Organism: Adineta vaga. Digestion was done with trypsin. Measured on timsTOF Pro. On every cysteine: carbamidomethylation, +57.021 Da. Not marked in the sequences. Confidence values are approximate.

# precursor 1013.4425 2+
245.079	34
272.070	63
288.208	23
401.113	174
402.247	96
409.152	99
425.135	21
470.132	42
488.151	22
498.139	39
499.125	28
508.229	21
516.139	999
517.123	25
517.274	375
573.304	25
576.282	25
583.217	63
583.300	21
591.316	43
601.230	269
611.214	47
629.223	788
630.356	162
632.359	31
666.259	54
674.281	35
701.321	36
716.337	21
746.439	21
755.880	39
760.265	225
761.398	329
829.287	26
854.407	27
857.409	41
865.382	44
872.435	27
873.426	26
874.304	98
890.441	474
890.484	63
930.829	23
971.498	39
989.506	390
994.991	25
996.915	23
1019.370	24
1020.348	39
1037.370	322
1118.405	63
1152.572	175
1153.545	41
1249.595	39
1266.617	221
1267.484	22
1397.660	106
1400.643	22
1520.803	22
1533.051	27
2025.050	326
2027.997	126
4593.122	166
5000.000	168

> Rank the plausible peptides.
- [Gln->pyro-Glu]-QCEDIMNYVEMIDNLR | 99%

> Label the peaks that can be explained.
| m/z | ion |
|---|---|
| 245.079 | ED internal |
| 272.070 | b2 |
| 401.113 | b3 |
| 402.247 | y3 |
| 409.152 | MNY internal |
| 516.139 | b4 |
| 517.274 | y4 |
| 601.230 | a5 |
| 611.214 | b5-18 |
| 629.223 | b5 |
| 630.356 | y5 |
| 755.880 | y12^2 |
| 760.265 | b6 |
| 761.398 | y6 |
| 872.435 | y7-18 |
| 874.304 | b7 |
| 890.441 | y7 |
| 971.498 | y8-18 |
| 989.506 | y8 |
| 1020.348 | b8-17 |
| 1037.370 | b8 |
| 1152.572 | y9 |
| 1249.595 | y10-17 |
| 1266.617 | y10 |
| 1397.660 | y11 |